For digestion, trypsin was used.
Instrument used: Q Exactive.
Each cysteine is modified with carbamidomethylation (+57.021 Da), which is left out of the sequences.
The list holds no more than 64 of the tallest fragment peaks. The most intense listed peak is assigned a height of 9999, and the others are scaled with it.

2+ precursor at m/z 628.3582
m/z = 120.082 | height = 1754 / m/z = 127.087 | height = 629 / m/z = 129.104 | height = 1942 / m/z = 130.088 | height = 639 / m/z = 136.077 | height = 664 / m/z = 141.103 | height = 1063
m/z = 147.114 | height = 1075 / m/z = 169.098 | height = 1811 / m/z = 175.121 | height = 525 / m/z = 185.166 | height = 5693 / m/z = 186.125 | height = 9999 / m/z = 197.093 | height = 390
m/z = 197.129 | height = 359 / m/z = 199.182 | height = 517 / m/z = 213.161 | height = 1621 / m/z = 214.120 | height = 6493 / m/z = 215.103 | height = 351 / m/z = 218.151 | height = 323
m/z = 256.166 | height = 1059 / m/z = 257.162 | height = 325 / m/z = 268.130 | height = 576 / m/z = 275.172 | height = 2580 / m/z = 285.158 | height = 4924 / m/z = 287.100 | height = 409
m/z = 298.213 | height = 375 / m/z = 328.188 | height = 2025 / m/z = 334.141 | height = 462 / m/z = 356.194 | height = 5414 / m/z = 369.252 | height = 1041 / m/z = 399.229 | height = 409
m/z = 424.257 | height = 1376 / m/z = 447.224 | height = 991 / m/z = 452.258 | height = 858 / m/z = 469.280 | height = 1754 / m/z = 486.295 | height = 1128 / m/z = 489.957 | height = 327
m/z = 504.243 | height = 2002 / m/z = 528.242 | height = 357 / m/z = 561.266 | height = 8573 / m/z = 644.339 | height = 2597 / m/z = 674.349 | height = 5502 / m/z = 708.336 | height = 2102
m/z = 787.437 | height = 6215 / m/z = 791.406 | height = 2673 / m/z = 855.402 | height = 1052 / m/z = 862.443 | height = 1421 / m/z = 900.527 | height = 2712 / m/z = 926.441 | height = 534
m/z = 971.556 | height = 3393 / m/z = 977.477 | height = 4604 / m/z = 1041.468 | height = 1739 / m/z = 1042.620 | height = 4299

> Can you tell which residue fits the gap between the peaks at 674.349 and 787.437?
Spacing 113.088 -> leucine or isoleucine (L/I), residue mass 113.084.

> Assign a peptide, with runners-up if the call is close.
NVAAIILGGGDGAK
Reliability: 0.99

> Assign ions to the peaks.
{"a2": 186.125, "y7": 561.266, "b2": 214.120, "y9": 787.437, "y8": 674.349, "b4": 356.194, "b3": 285.158, "y11": 971.556, "y10": 900.527, "y3": 275.172, "y6": 504.243, "y1-H2O": 129.104, "b5": 469.280, "y1": 147.114, "AAI internal": 256.166, "AAII internal": 369.252, "y5": 447.224, "b5-NH3": 452.258, "y1-NH3": 130.088, "b3-NH3": 268.130, "GGGD internal": 287.100, "b2-NH3": 197.093, "AII internal": 298.213, "a3": 257.162, "y2": 218.151}

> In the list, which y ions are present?
y1, y2, y3, y5, y6, y7, y8, y9, y10 and y11.

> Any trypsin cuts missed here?
No missed cleavages.

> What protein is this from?
Glucose-1-phosphate adenylyltransferase large subunit 3, chloroplastic (APL3, P55231), residues 88 to 101; the same sequence is also encoded elsewhere (other genes: 2).

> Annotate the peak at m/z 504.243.
The m/z 504.243 peak is y6, meaning the last 6 residues (GGDGAK), charge 1+.